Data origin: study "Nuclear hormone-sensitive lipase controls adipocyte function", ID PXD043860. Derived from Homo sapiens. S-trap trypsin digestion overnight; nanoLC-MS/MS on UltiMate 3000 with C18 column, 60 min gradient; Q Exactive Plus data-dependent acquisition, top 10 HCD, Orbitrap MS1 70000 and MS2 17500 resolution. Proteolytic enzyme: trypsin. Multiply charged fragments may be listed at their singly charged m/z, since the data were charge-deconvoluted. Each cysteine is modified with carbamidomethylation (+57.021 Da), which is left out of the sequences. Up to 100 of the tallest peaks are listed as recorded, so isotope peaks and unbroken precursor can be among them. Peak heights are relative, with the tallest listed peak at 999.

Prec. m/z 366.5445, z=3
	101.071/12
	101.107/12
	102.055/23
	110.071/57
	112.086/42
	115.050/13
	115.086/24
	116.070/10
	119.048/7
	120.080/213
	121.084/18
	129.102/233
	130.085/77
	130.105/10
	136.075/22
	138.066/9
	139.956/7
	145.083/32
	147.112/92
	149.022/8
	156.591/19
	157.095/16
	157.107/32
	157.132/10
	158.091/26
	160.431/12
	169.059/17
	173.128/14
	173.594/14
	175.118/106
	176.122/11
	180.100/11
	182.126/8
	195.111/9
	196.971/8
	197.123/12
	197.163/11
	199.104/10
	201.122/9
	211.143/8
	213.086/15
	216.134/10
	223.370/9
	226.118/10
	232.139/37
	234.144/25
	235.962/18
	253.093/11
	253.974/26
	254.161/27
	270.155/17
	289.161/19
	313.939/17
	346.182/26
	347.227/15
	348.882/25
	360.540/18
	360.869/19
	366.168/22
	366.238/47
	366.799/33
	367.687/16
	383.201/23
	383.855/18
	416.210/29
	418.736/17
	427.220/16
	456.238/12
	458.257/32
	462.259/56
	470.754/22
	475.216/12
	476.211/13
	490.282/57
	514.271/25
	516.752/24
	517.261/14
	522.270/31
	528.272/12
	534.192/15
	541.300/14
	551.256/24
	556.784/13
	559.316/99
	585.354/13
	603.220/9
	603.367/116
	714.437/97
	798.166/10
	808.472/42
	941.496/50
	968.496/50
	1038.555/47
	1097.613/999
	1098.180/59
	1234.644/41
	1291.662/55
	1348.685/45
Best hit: RRPEPSLSR
Confidence: fairly confident, 90%
Formula: C45H80N18O14
Calculated monoisotopic mass: 1096.6101 Da
Intensity explained: 40%
Backbone bonds with an ion: 6 of 8
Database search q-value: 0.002
From protein: Formin-2 (FMN2, Q9NZ56)
Residues the ladder does not order: P3-E4, S6-L7
Peak assignments:
imm(E) 102.06
imm(R-NH3) 112.09
b2++ 157.11
y1-NH3+ 158.09
y1+ 175.12
y1+ M+1 176.12
b3-NH3++ 197.12
b4++ 270.16
precursor-H2O+++ 360.54
precursor-NH3+++ 360.87
b7++ 418.74
y4+ 462.26
b4-NH3+ 522.27
y5-H2O+ 541.30
y5+ 559.32
y8+ 941.50
precursor+ 1097.61